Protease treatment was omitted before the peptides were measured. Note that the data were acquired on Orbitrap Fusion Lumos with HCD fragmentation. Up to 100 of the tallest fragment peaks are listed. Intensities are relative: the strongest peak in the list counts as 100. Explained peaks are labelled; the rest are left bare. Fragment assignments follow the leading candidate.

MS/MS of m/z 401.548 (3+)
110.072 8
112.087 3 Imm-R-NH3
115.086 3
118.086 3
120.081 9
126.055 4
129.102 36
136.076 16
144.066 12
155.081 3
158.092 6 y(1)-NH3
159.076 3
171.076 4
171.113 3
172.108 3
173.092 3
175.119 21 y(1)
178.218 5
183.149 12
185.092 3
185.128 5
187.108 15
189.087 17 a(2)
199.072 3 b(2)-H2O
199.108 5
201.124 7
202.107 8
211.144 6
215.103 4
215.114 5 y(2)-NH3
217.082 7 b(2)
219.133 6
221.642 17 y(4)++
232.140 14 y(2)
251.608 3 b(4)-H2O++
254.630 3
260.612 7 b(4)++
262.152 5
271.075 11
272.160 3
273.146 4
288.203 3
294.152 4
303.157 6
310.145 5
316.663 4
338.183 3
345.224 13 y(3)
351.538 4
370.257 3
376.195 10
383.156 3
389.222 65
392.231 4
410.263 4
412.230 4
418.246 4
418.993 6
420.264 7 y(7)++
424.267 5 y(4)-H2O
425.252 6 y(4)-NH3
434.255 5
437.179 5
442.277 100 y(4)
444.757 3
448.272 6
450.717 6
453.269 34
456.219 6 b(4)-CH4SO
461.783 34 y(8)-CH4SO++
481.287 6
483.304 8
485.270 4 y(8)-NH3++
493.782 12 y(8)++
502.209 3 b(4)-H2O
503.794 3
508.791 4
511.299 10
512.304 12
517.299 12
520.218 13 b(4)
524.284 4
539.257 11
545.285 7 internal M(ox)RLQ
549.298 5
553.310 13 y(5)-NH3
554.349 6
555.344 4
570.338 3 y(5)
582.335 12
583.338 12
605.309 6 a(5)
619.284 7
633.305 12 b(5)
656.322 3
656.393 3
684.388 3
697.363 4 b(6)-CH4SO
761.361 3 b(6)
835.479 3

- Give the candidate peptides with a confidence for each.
  DTM(ox)RLQPIGR
Confidence: 99%

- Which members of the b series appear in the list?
  b2, b4, b5 and b6.

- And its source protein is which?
  Remodeling and spacing factor 1 (RSF1, Q96T23), residues 147 to 156.

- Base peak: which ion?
  Ion: y(4). m/z: 442.277. Corresponds to the last 4 residues (PIGR), charge 1+.

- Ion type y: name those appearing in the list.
  y1, y2, y3, y4, y5, y7 and y8.